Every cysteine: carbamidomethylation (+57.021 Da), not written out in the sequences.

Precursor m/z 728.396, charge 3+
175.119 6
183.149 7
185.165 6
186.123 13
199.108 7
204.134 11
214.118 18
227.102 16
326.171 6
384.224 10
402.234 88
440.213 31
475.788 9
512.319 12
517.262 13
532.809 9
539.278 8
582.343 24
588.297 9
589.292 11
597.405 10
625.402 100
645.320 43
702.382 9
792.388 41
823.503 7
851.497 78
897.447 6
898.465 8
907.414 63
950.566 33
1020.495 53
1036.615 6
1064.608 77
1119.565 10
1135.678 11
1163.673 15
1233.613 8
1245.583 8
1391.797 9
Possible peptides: {"RLELLPEVNVLDFGADPTGK": 0.99}
Elemental formula: C98H159N25O31
Calculated mass: 2182.1634 Da
Intensity explained: 93%
Bond coverage: 13 of 19
Protein: Uncharacterized protein (BATR1942_03655, A0ABM5LV06)
Ions assigned:
186.123 → y2-H2O
199.108 → internal PT
204.134 → y2
214.118 → internal VN
227.102 → internal PE
326.171 → internal PEV
384.224 → y4-H2O
402.234 → y4
440.213 → internal PEVN
475.788 → b8++
512.319 → b4
517.262 → y5
532.809 → b9++
539.278 → internal PEVNV
582.343 → b10++
588.297 → y6
597.405 → a5
625.402 → b5
645.320 → y7
792.388 → y8
823.503 → a7
851.497 → b7
907.414 → y9
950.566 → b8
1020.495 → y10
1036.615 → a9
1064.608 → b9
1119.565 → y11
1135.678 → a10
1163.673 → b10
1233.613 → y12
1391.797 → b12

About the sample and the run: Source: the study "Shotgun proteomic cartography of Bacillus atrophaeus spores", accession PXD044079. The specimen is from Bacillus atrophaeus ATCC 9372. Cleaved with trypsin. The instrument used was Q Exactive HF.